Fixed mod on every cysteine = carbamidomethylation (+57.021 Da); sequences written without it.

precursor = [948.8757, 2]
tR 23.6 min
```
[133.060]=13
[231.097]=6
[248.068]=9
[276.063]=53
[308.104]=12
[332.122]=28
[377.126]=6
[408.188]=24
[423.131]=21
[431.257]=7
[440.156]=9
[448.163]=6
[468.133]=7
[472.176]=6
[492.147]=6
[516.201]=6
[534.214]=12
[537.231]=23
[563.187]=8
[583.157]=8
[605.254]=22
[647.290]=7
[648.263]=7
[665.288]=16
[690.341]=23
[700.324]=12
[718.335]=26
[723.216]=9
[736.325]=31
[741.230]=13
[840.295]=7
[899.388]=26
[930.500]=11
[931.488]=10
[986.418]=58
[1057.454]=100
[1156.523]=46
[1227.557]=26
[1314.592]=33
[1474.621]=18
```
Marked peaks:
248.07: a2
276.06: b2
308.10: internal-CF
408.19: y3
423.13: b3
468.13: internal-CFC
537.23: y4
583.16: b4
648.26: y5-NH3
665.29: y5
723.22: b6-H2O
736.33: y6
741.23: b6
840.30: b7
899.39: y7
986.42: y8
1057.45: y9
1156.52: y10
1227.56: y11
1314.59: y12
1474.62: y13
Proposed peptides:
1. DCFCSAVASYAQECTK [highly likely]
PTMs: only the fixed ones | Monoisotopic mass: 1895.7488 Da | Neutral mass: 1895.737 Da | Specificity: one end was not made by the enzyme

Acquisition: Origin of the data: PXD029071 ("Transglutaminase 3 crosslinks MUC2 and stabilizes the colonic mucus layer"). The sample material stems from Mus musculus. Conditions of this sample: strain: C57BL/6N; material: colonic mucus, MUC2 gel band; genotype: wild type. Protease for the digest: trypsin. Precursors were fragmented using HCD; instrument: Q Exactive HF.